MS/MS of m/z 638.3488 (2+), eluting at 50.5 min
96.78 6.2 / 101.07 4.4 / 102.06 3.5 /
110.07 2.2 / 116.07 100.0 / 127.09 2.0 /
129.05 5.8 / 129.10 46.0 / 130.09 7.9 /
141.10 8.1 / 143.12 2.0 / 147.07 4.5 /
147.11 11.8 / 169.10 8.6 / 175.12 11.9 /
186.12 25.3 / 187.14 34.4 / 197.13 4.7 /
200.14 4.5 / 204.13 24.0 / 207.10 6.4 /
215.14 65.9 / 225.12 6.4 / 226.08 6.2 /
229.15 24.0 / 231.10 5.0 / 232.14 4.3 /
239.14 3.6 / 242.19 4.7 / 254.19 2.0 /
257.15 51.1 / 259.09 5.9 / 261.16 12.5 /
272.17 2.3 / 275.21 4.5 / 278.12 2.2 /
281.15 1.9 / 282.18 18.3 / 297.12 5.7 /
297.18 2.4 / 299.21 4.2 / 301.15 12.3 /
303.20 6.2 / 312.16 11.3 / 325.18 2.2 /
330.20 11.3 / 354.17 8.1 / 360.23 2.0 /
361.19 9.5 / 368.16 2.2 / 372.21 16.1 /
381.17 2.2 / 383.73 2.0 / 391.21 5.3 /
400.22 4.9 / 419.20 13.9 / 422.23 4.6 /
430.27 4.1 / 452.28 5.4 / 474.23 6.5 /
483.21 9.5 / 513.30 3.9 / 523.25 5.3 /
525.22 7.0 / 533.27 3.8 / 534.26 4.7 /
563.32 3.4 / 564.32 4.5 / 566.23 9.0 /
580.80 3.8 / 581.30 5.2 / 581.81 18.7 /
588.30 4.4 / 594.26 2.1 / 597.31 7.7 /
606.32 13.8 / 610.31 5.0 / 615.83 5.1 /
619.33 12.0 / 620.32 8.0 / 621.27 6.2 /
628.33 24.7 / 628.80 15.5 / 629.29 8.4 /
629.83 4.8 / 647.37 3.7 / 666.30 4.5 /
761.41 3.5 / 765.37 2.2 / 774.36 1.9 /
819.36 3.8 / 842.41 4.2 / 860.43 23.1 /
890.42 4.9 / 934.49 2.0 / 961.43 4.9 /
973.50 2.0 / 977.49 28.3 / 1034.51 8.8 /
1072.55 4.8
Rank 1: LK[Carbamidomethyl]SENSGSLVGK (0.35)
Identified fragments: 102.06 = E immonium; 129.10 = y1-H2O; 130.09 = y1-NH3; 147.11 = y1; 186.12 = y2-H2O; 204.13 = y2; 282.18 = b2-NH3; 299.21 = b2; 303.20 = y3; 581.81 = y11^2+; 647.37 = y7; 761.41 = y8; 842.41 = b8-H2O; 973.50 = b9; 977.49 = y10

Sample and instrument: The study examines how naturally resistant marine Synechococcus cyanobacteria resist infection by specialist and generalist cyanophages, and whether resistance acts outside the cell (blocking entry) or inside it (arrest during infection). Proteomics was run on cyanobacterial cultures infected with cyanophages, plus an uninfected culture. The sample: organism: Synechococcus; treatment: cyanophage infection. The protein sample was treated with trypsin for digestion. Precursors were fragmented using HCD; instrument: Q Exactive.